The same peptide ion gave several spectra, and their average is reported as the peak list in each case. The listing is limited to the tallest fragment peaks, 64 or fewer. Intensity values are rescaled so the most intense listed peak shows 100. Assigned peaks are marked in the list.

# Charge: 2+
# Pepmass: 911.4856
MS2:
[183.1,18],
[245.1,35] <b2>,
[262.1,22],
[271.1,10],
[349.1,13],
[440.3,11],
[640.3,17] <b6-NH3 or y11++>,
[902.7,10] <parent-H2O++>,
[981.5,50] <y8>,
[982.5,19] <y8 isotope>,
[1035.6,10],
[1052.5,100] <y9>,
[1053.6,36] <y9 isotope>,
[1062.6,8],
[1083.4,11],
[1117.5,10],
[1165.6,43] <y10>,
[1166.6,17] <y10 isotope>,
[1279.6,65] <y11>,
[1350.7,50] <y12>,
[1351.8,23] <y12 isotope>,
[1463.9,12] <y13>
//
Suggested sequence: MLNLANLAEEVQIAHR
How sure: 90%
Could also be: none found
Modified residues: none; Formula: C78H132N24O24S; Calculated mass: 1820.9567 Da; Protein: Phosphoenolpyruvate carboxylase 1 (PEP1, P04711); Organism: Zea mays; Order not fixed by the main ion series: M1-L2, E9-R16

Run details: organism=Zea mays. Fragmented using HCD. Fragments were measured at unit resolution, so match them within 0.5 m/z.